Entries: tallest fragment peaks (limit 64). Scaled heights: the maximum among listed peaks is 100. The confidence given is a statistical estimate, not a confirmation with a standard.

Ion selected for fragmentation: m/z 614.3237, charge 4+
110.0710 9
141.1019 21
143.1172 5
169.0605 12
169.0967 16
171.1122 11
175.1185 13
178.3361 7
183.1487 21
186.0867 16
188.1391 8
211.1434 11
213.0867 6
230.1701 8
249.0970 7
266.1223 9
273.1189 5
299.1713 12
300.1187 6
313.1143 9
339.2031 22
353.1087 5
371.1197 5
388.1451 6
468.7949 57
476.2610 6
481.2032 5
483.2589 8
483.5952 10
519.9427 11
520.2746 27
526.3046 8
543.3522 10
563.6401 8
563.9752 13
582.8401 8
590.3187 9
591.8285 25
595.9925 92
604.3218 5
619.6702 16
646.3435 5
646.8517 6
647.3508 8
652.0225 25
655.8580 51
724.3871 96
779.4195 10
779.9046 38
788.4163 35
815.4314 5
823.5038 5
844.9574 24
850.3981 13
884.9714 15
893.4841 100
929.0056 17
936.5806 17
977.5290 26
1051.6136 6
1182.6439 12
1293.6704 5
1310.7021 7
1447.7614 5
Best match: LGQSDPAPLQHQMDIYQK(tmt)R
Reliability: 99%
PTMs: a TMT 6/10/11-plex tag on K18; Molecular formula: C104[13C]4H173N30[15N]O32S; Share of listed intensity explained: 86%; Backbone bonds with an ion: 14 of 18; Organism: Homo sapiens; Measured neutral mass: 2453.266 Da; Stretches of unproven order: L1-G2, S4-D5, Y16-K18
Annotation: 175.1185: y1; 823.5038: y4; 936.5806: y5; 468.7949: y5++; 1051.6136: y6; 526.3046: y6++; 1182.6439: y7; 591.8285: y7++; 1310.7021: y8; 655.8580: y8++; 1447.7614: y9; 724.3871: y9++; 483.2589: y9+++; 788.4163: y10++; 844.9574: y11++; 563.6401: y11+++; 893.4841: y12++; 595.9925: y12+++; 929.0056: y13++; 619.6702: y13+++; 977.5290: y14++; 652.0225: y14+++; 171.1122: b2; 299.1713: b3; 1293.6704: y8-NH3; 646.8517: y8-H2O++; 779.9046: y10-NH3++; 884.9714: y12-NH3++; 143.1172: a2; 141.1019: PA-CO internal; 169.0967: PA internal; 183.1487: PL-CO internal; 186.0867: GQ internal; 211.1434: PL internal; 213.0867: DP internal; 266.1223: QH internal; 273.1189: GQS internal; 300.1187: SDP internal; 339.2031: PLQ internal; 388.1451: GQSD internal; 476.2610: PLQH internal; 604.3218: PLQHQ internal; 110.0710: Imm-H; 230.1701: cleaved tag; 483.5952: y9+++ 13C; 563.9752: y11+++ 13C; 647.3508: y8-H2O++ 13C

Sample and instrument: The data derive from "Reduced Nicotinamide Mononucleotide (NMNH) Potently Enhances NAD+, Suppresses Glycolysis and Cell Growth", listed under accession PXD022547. The biological material was derived from Homo sapiens. The sample: material: cultured cells. The protease here was trypsin. Instrument: Orbitrap Fusion Lumos; fragmentation: HCD.